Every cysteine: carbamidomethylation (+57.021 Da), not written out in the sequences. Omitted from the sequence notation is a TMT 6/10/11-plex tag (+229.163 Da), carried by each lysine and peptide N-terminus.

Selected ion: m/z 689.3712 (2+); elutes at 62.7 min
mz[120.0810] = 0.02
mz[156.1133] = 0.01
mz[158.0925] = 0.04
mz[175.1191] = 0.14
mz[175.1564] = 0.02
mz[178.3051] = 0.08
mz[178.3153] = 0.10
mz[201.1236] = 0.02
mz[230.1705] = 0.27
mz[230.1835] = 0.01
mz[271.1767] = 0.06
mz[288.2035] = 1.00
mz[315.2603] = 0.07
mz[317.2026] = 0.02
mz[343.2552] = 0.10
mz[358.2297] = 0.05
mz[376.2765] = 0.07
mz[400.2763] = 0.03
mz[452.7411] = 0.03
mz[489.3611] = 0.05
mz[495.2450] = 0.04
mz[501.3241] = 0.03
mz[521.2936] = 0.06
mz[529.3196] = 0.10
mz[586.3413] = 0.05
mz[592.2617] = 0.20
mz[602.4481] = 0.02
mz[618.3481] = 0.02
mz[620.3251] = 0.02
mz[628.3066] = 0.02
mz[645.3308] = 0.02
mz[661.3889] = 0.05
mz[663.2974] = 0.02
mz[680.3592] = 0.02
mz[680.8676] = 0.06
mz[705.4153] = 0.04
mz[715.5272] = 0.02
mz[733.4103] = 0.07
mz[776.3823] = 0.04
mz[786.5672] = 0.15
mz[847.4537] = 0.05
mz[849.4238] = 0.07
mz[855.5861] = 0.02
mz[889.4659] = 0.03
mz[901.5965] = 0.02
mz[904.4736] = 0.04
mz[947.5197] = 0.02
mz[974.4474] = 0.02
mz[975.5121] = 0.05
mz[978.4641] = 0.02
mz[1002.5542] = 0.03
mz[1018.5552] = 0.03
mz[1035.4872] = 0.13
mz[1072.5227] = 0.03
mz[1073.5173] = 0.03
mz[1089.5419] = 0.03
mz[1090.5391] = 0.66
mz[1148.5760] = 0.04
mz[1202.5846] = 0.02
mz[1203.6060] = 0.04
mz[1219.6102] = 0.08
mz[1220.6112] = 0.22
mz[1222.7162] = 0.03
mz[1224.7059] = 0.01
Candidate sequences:
1. LGEGFNGADLR - confident, 99%
Mods: only the fixed ones
Elemental formula: C57[13C]4H97N16[15N]O19
Calculated monoisotopic mass: 1376.7251 Da
Intensity explained: 64%
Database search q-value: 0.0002
From protein: 26S proteasome regulatory subunit S10B homolog B (RPT4B, Q9MAK9)
Protein's organism: Arabidopsis thaliana
Observed mass: 1376.728 Da
What each peak is: 120.08 [imm. F], 158.09 [y1-NH3], 175.12 [y1], 230.17 [tag ion], 271.18 [y2-NH3], 288.20 [y2], 315.26 [a1], 343.26 [b1], 400.28 [b2], 501.32 [a3], 529.32 [b3], 586.34 [b4], 628.31 [y6-NH3], 645.33 [y6], 680.36 [precursor-H2O(2+)], 705.42 [a5], 733.41 [b5], 847.45 [b6], 849.42 [y8], 904.47 [b7], 947.52 [a8], 975.51 [b8], 978.46 [y9], 1035.49 [y10], 1072.52 [b9-H2O], 1073.52 [b9-NH3], 1090.54 [b9]

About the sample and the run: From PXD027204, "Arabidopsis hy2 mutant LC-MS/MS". Organism: Arabidopsis thaliana. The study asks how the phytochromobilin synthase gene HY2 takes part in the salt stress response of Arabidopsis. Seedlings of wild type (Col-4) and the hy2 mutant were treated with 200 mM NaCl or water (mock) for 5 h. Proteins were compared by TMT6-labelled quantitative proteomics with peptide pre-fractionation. The sample: strain: Col-4; material: seedlings; genotype: wild type; medium: half-strength Murashige and Skoog, 1% sucrose, agar; fraction: 5. Peptides were produced with trypsin as the protease. Instrument: Orbitrap Fusion Lumos; fragmentation: HCD.